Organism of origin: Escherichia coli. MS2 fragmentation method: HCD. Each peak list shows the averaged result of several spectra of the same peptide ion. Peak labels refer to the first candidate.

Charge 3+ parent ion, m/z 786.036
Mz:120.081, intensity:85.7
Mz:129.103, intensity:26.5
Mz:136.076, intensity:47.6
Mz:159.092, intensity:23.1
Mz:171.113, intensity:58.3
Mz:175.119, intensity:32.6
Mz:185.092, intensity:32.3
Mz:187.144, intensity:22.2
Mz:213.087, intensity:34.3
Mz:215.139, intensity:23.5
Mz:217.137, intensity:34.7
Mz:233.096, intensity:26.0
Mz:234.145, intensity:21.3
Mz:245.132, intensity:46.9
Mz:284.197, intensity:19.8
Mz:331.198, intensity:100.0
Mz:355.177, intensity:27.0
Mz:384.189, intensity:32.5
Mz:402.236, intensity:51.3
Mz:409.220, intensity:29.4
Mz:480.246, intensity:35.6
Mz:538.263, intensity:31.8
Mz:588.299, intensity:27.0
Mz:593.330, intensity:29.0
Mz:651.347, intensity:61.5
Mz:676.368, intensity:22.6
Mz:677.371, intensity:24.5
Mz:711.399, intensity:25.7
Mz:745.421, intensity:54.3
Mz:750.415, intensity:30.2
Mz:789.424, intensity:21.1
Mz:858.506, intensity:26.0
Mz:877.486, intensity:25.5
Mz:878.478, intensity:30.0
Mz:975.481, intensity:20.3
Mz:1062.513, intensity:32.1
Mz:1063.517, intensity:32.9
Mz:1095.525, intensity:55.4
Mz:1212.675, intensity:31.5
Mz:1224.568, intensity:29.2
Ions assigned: 120.08 = immonium F; 651.35 = y(5); 1095.53 = y(9); 136.08 = immonium Y; 175.12 = y(1); 538.26 = y(4); 750.42 = y(6); 878.48 = y(7); 409.22 = y(3); 1224.57 = y(10); 233.10 = a(2)
Peptide candidates: {"EMPDLSAFQLEGC[+57.0215]QVLEYAR": 0.90}
PTMs: carbamidomethylation on C13 | Molecular formula: C102H158N26O34S2 | Monoisotopic mass: 2355.0875 Da | Explained intensity: 32% | Source protein: tRNA pseudouridine synthase D (truD, Q57261) | Position in protein: 97-116 | Taxon: Escherichia coli